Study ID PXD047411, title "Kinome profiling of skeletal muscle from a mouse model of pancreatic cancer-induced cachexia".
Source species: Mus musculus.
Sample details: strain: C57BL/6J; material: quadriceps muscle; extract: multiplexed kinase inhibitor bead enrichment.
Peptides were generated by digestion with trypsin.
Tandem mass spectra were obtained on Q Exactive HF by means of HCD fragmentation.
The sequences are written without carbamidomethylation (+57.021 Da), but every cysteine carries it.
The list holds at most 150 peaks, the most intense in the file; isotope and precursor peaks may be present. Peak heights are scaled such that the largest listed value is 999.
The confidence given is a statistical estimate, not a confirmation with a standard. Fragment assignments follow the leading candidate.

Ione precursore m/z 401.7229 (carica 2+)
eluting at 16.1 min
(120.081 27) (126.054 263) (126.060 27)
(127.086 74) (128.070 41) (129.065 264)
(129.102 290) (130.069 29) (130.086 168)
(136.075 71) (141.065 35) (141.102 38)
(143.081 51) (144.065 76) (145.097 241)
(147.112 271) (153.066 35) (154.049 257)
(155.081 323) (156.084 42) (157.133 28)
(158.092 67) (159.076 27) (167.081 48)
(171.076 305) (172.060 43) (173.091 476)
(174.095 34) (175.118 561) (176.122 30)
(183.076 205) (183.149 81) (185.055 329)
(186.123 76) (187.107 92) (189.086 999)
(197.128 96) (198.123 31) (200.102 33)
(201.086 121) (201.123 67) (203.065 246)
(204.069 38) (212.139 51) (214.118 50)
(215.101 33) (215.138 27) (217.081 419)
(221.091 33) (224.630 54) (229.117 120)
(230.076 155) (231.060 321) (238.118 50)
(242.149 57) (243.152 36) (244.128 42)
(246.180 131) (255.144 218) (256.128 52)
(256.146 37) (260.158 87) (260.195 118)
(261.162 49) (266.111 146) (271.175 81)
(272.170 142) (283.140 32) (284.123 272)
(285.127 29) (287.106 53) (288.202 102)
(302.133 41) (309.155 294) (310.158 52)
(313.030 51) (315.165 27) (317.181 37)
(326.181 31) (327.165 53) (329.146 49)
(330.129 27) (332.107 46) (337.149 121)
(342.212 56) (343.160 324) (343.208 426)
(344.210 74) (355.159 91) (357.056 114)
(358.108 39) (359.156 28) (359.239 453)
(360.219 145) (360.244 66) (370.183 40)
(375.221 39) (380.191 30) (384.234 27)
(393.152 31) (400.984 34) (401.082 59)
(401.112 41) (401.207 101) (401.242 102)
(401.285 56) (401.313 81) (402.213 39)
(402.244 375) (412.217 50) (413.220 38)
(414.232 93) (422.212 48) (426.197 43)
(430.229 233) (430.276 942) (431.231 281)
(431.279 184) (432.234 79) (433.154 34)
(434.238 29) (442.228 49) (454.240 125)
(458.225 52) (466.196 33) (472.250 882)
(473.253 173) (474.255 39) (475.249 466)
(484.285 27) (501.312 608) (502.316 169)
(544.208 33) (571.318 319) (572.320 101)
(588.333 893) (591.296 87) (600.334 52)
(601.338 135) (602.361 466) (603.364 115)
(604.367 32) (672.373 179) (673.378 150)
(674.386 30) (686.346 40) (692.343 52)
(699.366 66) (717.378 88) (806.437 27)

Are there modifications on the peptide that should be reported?
No, there is none to report.

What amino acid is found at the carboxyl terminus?
The residue is arginine (R).

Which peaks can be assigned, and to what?
158.09 [y1-NH3], 173.09 [a2], 174.10 [a2 13C], 175.12 [y1], 176.12 [y1 13C], 183.08 [b2-H2O], 201.09 [b2], 214.12 [internal-AAA], 244.13 [internal-ATA], 271.18 [y2-NH3], 284.12 [b3-H2O], 285.13 [b3-H2O 13C], 288.20 [y2], 302.13 [b3], 315.17 [internal-ATAA], 342.21 [y3-NH3], 355.16 [b4-H2O], 359.24 [y3], 360.24 [y3 13C], 426.20 [b5-H2O], 430.28 [y4], 431.28 [y4 13C], 484.29 [y5-NH3], 501.31 [y5], 502.32 [y5 13C], 602.36 [y6], 603.36 [y6 13C], 604.37 [y6 13C2]

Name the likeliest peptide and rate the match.
EATAAALR - firm, 99%

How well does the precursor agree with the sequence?
The expected m/z is 401.7245, making the error -4.0 ppm.

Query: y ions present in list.
y1, y2, y3, y4, y5 and y6.

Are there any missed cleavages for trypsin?
Missed sites: 0.

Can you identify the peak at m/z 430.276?
At m/z 430.276: y4, corresponding to the last 4 residues (AALR), charge 1+.